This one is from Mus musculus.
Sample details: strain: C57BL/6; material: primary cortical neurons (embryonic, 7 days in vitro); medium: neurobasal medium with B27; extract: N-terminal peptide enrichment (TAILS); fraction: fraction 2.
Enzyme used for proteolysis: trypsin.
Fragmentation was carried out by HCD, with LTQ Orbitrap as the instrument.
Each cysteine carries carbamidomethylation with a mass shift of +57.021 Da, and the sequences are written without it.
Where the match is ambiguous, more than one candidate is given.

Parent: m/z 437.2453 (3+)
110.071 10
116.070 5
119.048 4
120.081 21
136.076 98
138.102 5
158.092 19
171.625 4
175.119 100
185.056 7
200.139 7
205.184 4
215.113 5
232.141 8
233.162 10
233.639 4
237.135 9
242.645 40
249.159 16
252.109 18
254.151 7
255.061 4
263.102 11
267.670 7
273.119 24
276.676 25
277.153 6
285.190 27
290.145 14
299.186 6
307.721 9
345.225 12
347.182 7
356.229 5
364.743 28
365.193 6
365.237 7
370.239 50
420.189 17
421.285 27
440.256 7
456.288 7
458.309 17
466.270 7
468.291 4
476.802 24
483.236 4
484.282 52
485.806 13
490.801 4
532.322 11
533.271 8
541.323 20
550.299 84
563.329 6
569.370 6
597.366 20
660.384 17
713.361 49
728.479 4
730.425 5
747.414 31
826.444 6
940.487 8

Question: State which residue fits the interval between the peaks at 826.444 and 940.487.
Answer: Peak-to-peak difference 114.043; matches asparagine (N), residue mass 114.043.

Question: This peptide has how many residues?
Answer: It contains 10 residues.

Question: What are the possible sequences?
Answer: [Dimethyl:2H(4)]-TVHNLYLFDR, probable, 90%

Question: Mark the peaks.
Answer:
H immonium	110.071
F immonium	120.081
Y immonium	136.076
y1-17	158.092
y1	175.119
a2	205.184
b4-18^2	233.639
internal VH	237.135
b4^2	242.645
internal LY-28	249.159
internal HN	252.109
internal FD	263.102
y2-17	273.119
internal LY	277.153
y2	290.145
b5^2	299.186
internal HNL	365.193
b3	370.239
y3-17	420.189
a4	456.288
b4-18	466.270
b4	484.282
y4-17	533.271
y4	550.299
a5	569.370
b5	597.366
y5	713.361
y6	826.444
y7	940.487

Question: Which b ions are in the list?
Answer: b3, b4 and b5.

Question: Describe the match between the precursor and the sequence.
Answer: Taking 437.2449 as the calculated m/z, the error equals +0.9 ppm.

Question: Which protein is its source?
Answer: Trafficking protein particle complex subunit 1 (Trappc1, Q5NCF2), residues 2 to 11.

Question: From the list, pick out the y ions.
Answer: y1, y2, y4, y5, y6 and y7.